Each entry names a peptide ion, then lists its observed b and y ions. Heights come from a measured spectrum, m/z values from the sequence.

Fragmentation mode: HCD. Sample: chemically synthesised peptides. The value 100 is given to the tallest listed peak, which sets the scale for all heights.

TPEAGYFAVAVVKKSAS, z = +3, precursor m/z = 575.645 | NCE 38
106.050	14	y1
177.087	7	y2
199.108	82	b2
310.192	16	y6^2+
328.150	29	b3
359.727	24	y7^2+
392.214	96	y4
395.245	28	y8^2+
399.187	14	b4
444.779	14	y9^2+
456.209	12	b5
480.298	10	y10^2+
520.309	100	y5
553.832	10	y11^2+
619.272	41	b6
619.377	74	y6
635.364	3	y12^2+
663.874	4	y13^2+
699.393	7	y14^2+
718.446	38	y7
763.914	4	y15^2+
766.341	33	b7
789.483	56	y8
837.378	32	b8
888.551	17	y9
936.446	7	b9
959.588	12	y10
1007.483	2	b10
1106.657	5	y11

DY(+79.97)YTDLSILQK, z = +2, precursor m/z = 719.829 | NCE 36
147.113	12	y1
275.171	16	y2
359.064	100	b2
388.255	32	y3
501.340	10	y4
522.127	10	b3
588.372	20	y5
623.175	4	b4
701.456	13	y6
738.202	3	b5
816.483	16	y7
917.530	20	y8
1080.594	9	y9

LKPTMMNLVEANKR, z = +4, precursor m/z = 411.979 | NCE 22
175.119	3	y1
242.186	8	b2
244.651	2	y4^2+
277.168	5	y7^3+
286.167	4	b5^2+
309.172	5	y5^2+
315.182	4	y8^3+
351.688	2	b6^2+
358.706	36	y6^2+
358.862	8	y9^3+
402.542	2	y10^3+
408.709	3	b7^2+
415.248	39	y7^2+
417.257	3	y3
440.287	6	b4
465.251	1	b8^2+
468.576	38	y12^3+
472.270	100	y8^2+
488.294	13	y4
511.274	20	y13^3+
537.790	56	y9^2+
571.327	23	b5
603.310	8	y10^2+
617.337	34	y5
653.834	6	y11^2+
702.368	4	b6
716.405	19	y6
816.411	3	b7
829.489	2	y7
943.532	1	y8

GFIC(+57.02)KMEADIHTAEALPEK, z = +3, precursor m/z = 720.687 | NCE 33
147.113	28	y1
205.097	16	b2
276.155	9	y2
318.181	15	b3
373.208	100	y3
478.212	5	b4
486.292	5	y4
498.261	15	y9^2+
554.803	10	y10^2+
557.329	6	y5
606.307	4	b5
647.836	3	y12^2+
651.802	5	b11^2+
686.372	6	y6
702.326	9	b12^2+
712.357	6	y13^2+
737.347	7	b6
737.844	2	b13^2+
757.409	15	y7
777.877	7	y14^2+
802.366	13	b14^2+
837.884	17	b15^2+
841.925	7	y15^2+
858.457	32	y8
866.390	6	b7
894.426	7	b16^2+
921.940	7	y16^2+
978.482	4	y17^2+
995.516	11	y9
1052.454	19	b9
1165.538	11	b10

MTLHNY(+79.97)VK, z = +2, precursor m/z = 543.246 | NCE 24
147.113	41	y1
233.095	31	b2
246.181	5	y2
346.180	2	b3
370.660	39	y5^2+
420.659	8	b6^2+
427.202	100	y6^2+
477.726	67	y7^2+
483.238	24	b4
489.211	11	y3
597.281	8	b5
603.254	55	y4
740.313	83	y5
840.311	20	b6
853.397	47	y6
939.379	57	b7
954.444	25	y7

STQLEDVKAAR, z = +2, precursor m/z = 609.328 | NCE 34
175.119	37	y1
189.087	19	b2
246.156	13	y2
317.146	25	b3
317.193	20	y3
394.717	8	y7^2+
430.230	9	b4
445.288	23	y4
451.259	17	y8^2+
515.288	14	y9^2+
544.357	39	y5
559.272	5	b5
565.812	17	y10^2+
659.383	54	y6
788.426	100	y7
901.510	86	y8
1029.569	27	y9

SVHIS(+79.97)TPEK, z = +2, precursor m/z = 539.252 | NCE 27
147.113	21	y1
187.108	8	b2
276.155	3	y2
324.167	29	b3
373.208	10	y3
437.251	7	b4
446.202	100	y7^2+
474.256	5	y4
495.736	5	y8^2+
641.254	7	y5
891.397	14	y7
931.392	5	b8